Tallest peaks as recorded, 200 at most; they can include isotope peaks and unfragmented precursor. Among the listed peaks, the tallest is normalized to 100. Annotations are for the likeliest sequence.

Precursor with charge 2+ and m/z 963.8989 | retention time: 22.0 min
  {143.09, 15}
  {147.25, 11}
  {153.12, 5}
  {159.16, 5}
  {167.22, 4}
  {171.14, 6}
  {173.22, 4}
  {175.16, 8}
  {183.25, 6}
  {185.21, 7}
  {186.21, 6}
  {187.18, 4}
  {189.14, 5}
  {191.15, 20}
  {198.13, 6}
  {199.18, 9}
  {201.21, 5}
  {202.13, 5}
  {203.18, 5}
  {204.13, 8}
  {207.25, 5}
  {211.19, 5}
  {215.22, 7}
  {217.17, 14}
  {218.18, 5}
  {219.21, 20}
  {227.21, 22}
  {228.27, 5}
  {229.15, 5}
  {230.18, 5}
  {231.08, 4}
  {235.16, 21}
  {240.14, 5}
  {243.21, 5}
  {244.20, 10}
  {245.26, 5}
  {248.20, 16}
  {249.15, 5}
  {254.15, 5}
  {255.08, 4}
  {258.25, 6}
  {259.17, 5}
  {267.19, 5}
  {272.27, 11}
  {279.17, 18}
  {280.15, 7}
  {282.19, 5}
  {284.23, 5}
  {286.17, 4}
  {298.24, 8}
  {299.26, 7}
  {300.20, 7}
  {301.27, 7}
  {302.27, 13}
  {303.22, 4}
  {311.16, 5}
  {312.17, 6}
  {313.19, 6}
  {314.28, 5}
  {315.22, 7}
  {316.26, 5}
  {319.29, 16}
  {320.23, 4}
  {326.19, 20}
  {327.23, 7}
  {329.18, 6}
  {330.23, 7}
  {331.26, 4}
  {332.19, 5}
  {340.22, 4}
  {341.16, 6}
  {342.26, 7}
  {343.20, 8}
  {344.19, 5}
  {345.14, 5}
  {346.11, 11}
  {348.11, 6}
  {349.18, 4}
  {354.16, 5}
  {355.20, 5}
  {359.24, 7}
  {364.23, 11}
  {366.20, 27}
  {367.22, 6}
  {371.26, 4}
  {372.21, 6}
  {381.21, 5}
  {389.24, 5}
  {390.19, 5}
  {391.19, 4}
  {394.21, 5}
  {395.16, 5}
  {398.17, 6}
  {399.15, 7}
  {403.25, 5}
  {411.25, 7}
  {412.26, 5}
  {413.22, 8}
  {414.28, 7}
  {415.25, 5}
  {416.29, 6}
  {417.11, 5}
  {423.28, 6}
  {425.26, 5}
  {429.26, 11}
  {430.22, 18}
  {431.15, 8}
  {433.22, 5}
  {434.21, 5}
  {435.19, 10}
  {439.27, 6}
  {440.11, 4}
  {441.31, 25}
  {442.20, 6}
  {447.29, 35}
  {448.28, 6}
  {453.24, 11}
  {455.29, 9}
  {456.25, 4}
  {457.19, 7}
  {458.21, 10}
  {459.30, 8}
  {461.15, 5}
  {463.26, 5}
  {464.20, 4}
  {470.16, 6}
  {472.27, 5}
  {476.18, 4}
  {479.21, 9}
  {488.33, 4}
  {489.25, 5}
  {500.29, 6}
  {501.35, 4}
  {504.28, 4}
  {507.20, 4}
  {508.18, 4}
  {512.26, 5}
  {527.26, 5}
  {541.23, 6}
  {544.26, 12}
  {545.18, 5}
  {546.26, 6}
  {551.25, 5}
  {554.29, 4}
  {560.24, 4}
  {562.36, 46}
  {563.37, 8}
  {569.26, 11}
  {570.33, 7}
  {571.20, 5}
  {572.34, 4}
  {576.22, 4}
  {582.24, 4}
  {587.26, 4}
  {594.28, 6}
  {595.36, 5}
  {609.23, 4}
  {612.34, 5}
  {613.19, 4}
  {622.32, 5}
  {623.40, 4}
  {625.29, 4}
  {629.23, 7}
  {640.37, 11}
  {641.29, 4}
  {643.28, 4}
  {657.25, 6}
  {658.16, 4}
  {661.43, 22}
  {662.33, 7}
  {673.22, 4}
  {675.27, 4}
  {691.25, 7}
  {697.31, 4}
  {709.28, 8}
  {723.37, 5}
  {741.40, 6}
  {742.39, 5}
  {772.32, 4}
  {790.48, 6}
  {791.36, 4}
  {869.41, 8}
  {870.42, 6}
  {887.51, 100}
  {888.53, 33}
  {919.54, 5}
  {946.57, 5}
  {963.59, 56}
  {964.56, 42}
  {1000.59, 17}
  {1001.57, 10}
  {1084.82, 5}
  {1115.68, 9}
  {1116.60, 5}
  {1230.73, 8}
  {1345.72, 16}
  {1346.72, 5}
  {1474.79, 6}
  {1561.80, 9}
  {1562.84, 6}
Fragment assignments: 147.25 is y1; 248.20 is y2; 319.29 is y3; 447.29 is y4; 562.36 is y5; 661.43 is y6; 790.48 is y7; 887.51 is y8; 1000.59 is y9; 1115.68 is y10; 1230.73 is y11; 1345.72 is y12; 1474.79 is y13; 1561.80 is y14; 235.16 is b2; 366.20 is b3; 453.24 is b4; 582.24 is b5; 697.31 is b6; 301.27 is y3-H2O; 302.27 is y3-NH3; 429.26 is y4-H2O; 430.22 is y4-NH3; 544.26 is y5-H2O; 869.41 is y8-H2O; 217.17 is b2-H2O; 435.19 is b4-H2O; 207.25 is a2; 425.26 is a4; 554.29 is a5; 367.22 is b3+i; 448.28 is y4+i; 545.18 is y5-H2O+i; 563.37 is y5+i; 662.33 is y6+i; 888.53 is y8+i; 1001.57 is y9+i; 1116.60 is y10+i; 1346.72 is y12+i; 1562.84 is y14+i
First choice: SM(ox)MSEDDDLPEVDQATK (confidence 0.85); or SMM(ox)SEDDDLPEVDQATK (confidence 0.15)
Too few site-determining ions to place the modification firmly.
PTMs: oxidation on M2
Molecular formula: C76H123N19O35S2
Calculated monoisotopic mass: 1925.7870 Da
Precursor mass error: -2.0 ppm
Share of listed intensity explained: 35%
Protein: Translocating chain-associated membrane protein 1-like 1 (410172, A0A7M7IJP6)
Location: 349-365
Protein's organism: Apis mellifera
Precursor neutral mass: 1925.783 Da
Order not shown by the fragments: S1-M2

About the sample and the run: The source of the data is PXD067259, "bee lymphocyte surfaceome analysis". The sample was obtained from Apis mellifera. The proteins had been digested by trypsin. Fragmentation was carried out by HCD, with Orbitrap Exploris 240 as the instrument. Expect fragment mass errors of up to 0.5 m/z.